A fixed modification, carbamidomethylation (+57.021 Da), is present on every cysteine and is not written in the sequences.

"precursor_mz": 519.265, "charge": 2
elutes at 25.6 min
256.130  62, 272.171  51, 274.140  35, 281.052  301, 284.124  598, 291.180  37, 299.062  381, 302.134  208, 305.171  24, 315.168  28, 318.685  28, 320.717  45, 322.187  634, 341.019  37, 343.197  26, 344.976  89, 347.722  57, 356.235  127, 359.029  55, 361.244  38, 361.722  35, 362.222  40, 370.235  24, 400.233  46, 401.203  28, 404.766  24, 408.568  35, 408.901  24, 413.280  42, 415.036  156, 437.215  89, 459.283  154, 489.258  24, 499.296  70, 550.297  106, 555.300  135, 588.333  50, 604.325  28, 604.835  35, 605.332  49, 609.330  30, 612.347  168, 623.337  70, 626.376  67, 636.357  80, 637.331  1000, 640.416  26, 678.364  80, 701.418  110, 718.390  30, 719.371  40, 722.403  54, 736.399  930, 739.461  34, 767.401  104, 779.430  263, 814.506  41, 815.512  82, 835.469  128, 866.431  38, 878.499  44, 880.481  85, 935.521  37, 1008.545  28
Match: DSVVSIDFR
Confidence in the match: 0.99
Modifications: none
Monoisotopic mass: 1036.5189 Da
Intensity explained: 50%
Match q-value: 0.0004
Measured neutral mass: 1036.515 Da
Peak identities: 322.187 = y2, 437.215 = y3, 550.297 = y4, 637.331 = y5, 736.399 = y6, 835.469 = y7, 302.134 = b3, 401.203 = b4, 718.390 = y6-H2O, 719.371 = y6-NH3, 284.124 = b3-H2O, 274.140 = a3
Likely interfering peptide: AQFVTQLMHVQPR, charge 3, m/z 518.94; its peaks: 272.171 = y2, 400.233 = y3, 499.296 = y4, 636.357 = y5, 767.401 = y6, 880.481 = y7, 1008.545 = y8

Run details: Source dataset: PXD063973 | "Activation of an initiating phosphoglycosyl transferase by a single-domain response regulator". In terms of species, the sample is from Myxococcus xanthus DK 1622. Sample details: strain: DK1622 background; material: cells. The protein sample was treated with trypsin for digestion. MS instrument: Orbitrap Exploris 480 | fragmentation: HCD.